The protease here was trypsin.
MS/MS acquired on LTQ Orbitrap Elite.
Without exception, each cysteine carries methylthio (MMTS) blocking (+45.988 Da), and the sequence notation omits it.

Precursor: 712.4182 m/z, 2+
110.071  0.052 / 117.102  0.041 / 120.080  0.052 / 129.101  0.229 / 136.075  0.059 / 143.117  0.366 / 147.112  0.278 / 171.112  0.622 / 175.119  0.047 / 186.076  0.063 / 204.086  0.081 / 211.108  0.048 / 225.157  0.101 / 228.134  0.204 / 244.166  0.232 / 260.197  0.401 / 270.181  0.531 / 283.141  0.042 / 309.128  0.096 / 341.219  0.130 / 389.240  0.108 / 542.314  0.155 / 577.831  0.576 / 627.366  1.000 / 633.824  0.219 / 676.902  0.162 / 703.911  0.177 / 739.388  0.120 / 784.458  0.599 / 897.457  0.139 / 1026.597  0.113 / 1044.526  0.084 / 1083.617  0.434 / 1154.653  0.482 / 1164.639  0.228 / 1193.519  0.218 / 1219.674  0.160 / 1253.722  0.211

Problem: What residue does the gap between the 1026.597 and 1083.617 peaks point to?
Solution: Taking the difference yields 57.020, in agreement with glycine (G), residue mass 57.021.

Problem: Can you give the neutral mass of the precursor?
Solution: 1422.822 Da, obtained as 2 × (m/z − 1.00728).

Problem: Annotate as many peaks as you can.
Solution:
* 129.101 = y1-H2O
* 143.117 = a2
* 147.112 = y1
* 171.112 = b2
* 228.134 = int NL
* 260.197 = y2
* 270.181 = b3
* 341.219 = b4
* 389.240 = y3
* 542.314 = y10 2+
* 577.831 = y11 2+
* 627.366 = y12 2+
* 676.902 = y13 2+
* 703.911 = prec-NH3 2+
* 784.458 = y7
* 1026.597 = y9
* 1083.617 = y10
* 1154.653 = y11
* 1164.639 = b12
* 1253.722 = y12

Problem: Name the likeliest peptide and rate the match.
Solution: AVVAGNKPNLAELK (prob. 0.99)

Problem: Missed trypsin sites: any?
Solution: The peptide contains none.

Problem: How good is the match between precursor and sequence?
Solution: Calc. m/z 712.4170, error +1.7 ppm.